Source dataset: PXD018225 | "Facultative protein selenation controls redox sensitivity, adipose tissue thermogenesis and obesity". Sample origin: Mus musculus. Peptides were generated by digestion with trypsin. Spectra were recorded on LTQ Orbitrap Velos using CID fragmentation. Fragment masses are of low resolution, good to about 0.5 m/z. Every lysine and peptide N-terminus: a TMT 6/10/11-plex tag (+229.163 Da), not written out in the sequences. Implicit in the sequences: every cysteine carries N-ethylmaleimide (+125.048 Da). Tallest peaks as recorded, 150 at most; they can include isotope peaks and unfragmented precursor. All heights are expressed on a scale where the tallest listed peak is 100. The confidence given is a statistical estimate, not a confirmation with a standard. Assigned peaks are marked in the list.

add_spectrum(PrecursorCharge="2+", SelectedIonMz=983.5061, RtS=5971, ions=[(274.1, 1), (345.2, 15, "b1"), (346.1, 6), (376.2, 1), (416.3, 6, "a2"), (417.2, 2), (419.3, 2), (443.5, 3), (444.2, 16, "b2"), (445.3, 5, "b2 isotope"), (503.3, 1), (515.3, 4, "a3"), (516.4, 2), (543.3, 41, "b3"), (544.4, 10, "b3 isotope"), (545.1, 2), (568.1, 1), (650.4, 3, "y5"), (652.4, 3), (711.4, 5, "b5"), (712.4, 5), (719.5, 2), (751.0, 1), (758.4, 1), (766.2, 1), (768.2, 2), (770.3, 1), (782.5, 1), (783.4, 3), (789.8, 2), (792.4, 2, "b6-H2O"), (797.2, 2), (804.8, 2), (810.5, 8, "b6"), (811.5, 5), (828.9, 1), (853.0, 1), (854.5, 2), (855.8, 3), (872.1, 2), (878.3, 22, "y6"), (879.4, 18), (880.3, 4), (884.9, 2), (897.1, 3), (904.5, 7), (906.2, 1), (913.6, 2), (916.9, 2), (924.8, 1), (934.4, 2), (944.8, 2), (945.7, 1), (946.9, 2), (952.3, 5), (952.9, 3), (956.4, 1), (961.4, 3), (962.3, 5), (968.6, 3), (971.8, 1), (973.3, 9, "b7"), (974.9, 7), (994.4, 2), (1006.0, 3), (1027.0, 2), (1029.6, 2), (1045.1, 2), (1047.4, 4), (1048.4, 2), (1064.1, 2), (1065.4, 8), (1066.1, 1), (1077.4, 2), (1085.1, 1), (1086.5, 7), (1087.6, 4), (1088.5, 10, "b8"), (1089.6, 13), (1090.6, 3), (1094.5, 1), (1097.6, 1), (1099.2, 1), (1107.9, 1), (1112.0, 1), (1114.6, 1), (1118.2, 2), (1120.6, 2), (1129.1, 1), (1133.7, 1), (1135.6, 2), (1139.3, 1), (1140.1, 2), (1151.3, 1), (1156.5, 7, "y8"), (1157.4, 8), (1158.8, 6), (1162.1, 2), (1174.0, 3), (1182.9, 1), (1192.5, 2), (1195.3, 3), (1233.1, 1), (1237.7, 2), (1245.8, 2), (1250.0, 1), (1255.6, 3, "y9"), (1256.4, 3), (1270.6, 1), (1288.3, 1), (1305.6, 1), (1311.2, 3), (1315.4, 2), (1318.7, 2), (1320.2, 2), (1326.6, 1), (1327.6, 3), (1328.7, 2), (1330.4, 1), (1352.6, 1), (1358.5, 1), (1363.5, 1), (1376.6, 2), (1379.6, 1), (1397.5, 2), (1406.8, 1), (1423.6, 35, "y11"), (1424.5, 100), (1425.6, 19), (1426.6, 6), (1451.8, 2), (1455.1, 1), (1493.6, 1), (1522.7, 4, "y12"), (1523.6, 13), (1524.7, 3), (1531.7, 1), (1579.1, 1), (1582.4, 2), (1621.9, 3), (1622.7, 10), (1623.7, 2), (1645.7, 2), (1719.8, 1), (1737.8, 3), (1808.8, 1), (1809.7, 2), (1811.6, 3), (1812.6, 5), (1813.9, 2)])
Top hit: DVVPAVYDCTLNFR
Match probability: 99%
Modifications: only the fixed ones
Formula: C86[13C]4H137N20[15N]O26S
Monoisotopic mass: 1964.9869 Da
Share of listed intensity explained: 31%
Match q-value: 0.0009
Protein match: 1-acyl-sn-glycerol-3-phosphate acyltransferase delta (Agpat4, Q8K4X7)
Protein positions: 220-233
Measured neutral mass: 1964.998 Da